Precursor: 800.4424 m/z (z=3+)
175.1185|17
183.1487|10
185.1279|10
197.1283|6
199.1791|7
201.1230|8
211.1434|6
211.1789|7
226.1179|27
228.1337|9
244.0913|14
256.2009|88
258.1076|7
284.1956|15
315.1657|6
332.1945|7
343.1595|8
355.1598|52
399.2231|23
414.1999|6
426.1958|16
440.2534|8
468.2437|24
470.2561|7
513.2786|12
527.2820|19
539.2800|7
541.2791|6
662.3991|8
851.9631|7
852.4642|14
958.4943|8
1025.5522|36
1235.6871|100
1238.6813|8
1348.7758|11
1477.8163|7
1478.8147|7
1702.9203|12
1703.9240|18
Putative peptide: [+57.0215]-LLDAGVAPQEIPLPHEFLINR (confidence 70%)
Neutral mass: 2398.305 Da
Identified fragments: y1 = 175.1185, int(IP-CO) = 183.1487, int(IP) = 211.1434, int(PQ) = 226.1179, int(IN) = 228.1337, int(DAG) = 244.0913, a2 = 256.2009, int(QE) = 258.1076, b2 = 284.1956, int(DAGV) = 343.1595, int(PQE) = 355.1598, b3 = 399.2231, int(APQE) = 426.1958, int(PQEI) = 468.2437, b4 = 470.2561, y8++ = 513.2786, b5 = 527.2820, y5 = 662.3991, y14++ = 851.9631, y14++ 13C = 852.4642, y8 = 1025.5522, y10 = 1235.6871, y11 = 1348.7758, y12 = 1477.8163, y12 13C = 1478.8147, y14 = 1702.9203, y14 13C = 1703.9240

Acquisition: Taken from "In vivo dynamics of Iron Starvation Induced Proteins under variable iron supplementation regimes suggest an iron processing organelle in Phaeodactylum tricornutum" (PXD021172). Sampled organism(s): Phaeodactylum tricornutum. The study follows the in vivo localisation of fluorescently tagged iron starvation induced proteins in the diatom Phaeodactylum tricornutum under different iron sources and iron status. A global proteomic analysis compared iron-deficient cells with iron-deficient cells exposed to the siderophore-analogue gallium-desferrichrome (Ga(III)-DFCH) to identify cellular responses to siderophores. Sample conditions: material: cells. Digested with trypsin. Spectra were acquired on Q Exactive Plus.